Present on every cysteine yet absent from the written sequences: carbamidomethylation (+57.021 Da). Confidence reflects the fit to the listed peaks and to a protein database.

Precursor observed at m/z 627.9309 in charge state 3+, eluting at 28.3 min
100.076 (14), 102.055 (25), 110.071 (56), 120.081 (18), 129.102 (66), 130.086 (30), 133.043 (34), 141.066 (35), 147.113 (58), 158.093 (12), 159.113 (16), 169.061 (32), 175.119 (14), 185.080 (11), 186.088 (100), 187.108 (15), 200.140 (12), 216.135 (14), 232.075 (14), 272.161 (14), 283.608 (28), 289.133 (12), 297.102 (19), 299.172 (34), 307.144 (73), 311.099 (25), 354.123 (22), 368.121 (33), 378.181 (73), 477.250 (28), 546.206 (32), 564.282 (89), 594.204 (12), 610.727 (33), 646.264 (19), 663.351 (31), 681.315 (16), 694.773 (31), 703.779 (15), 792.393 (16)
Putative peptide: ANLMHNLGGEEVSVACK plus an iron(III) ion in place of three protons (+52.911 Da), site not determined (90%)
From protein: Alpha-2-HS-glycoprotein (Ahsg, P29699)
Organism: Mus musculus
Precursor neutral mass: 1880.771 Da
Explained peaks: 147.113: y(1); 307.144: y(2); 378.181: y(3); 477.250: y(4); 564.282: y(5); 663.351: y(6); 792.393: y(7); 186.088: b(2); 299.172: b(3); 681.315: b(6); 129.102: y(1)-H2O; 130.086: y(1)-NH3; 289.133: y(2)-H2O; 169.061: b(2)-NH3; 158.093: a(2); 159.113: internal VS-CO; 187.108: internal VS; 232.075: internal AC; 102.055: imm(E); 110.071: imm(H); 133.043: imm(C(cam))

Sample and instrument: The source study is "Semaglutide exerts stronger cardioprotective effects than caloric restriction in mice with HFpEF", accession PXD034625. The specimen is from Mus musculus. Digested with trypsin. Peptides were fragmented with HCD.